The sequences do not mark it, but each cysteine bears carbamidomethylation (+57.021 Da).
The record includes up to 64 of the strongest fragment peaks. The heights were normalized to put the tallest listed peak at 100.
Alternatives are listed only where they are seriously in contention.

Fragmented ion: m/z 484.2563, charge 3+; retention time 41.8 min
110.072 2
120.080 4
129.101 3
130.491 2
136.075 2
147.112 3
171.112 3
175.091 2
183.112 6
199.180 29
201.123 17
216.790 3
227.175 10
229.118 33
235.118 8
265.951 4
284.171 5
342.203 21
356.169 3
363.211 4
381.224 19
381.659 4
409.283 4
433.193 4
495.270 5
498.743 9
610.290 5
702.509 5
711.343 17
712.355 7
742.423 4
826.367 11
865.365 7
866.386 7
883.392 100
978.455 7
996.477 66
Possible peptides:
1. LDLILGDTDNPHK 99%
PTMs: none | Molecular formula: C63H103N17O22 | Monoisotopic mass: 1449.7464 Da | Precursor error: +0.5 ppm | Share of listed intensity explained: 87% | Backbone bonds with an ion: 11 of 12 | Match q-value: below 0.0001 | Precursor neutral mass: 1449.747 Da
Peak assignments: 110.072 (imm. H) | 129.101 (y1-H2O) | 147.112 (y1) | 171.112 (LG internal) | 199.180 (LI-CO internal) | 201.123 (a2) | 227.175 (LI internal) | 229.118 (b2) | 235.118 (PH internal) | 284.171 (y2) | 342.203 (b3) | 356.169 (y6(2+)) | 363.211 (y3-H2O) | 381.224 (y3) | 433.193 (y8-H2O(2+)) | 495.270 (y4) | 498.743 (y9(2+)) | 610.290 (y5) | 711.343 (y6) | 826.367 (y7) | 883.392 (y8) | 978.455 (y9-H2O) | 996.477 (y9)

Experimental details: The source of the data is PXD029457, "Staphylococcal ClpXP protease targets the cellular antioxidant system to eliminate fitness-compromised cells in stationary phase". The sample analysed here came from Staphylococcus aureus. Enzyme: trypsin. Acquired on Orbitrap Fusion Lumos.